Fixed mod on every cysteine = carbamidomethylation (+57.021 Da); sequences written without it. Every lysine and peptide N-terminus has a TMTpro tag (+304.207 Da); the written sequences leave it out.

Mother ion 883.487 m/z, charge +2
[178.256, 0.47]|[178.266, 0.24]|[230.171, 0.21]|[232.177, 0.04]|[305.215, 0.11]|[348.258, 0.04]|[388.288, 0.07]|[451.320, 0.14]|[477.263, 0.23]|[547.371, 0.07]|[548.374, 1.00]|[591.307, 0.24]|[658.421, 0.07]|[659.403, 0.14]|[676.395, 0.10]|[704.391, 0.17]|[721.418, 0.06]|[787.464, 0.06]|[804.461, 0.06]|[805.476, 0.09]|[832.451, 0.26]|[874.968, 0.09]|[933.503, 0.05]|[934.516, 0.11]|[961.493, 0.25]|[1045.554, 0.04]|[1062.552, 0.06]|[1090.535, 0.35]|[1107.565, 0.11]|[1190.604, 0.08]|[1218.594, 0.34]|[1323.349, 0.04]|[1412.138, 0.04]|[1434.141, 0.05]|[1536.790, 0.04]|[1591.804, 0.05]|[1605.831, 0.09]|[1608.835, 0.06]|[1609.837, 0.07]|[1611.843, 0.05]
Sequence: GDNLQEEQPK
Est. probability: 99%
Runners-up: -
Modifications: only the fixed ones; Chemical formula: C63[13C]14H126N16[15N]4O26; Matched intensity: 67%; Bond coverage: 8 of 9; Protein: Xin actin-binding repeat-containing protein 1 (Xirp1, O70373); Taxon: Mus musculus; Neutral mass: 1764.959 Da
Fragment assignments: 548.374 (y2), 1090.535 (b7), 1218.594 (b8), 832.451 (b5), 961.493 (b6), 591.307 (b3), 477.263 (b2), 704.391 (b4), 451.320 (y1), 659.403 (y3-NH3), 934.516 (y5), 305.215 (intact tag), 676.395 (a4), 874.968 (precursor-NH3(2+)), 805.476 (y4), 1190.604 (a8), 658.421 (y3-H2O), 787.464 (y4-H2O), 933.503 (a6), 1045.554 (y6-NH3)

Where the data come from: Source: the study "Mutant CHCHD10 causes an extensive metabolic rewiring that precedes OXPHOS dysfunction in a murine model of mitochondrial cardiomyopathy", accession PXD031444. The specimen is from Mus musculus. Protease used: trypsin. Instrument: Orbitrap Fusion Lumos, HCD.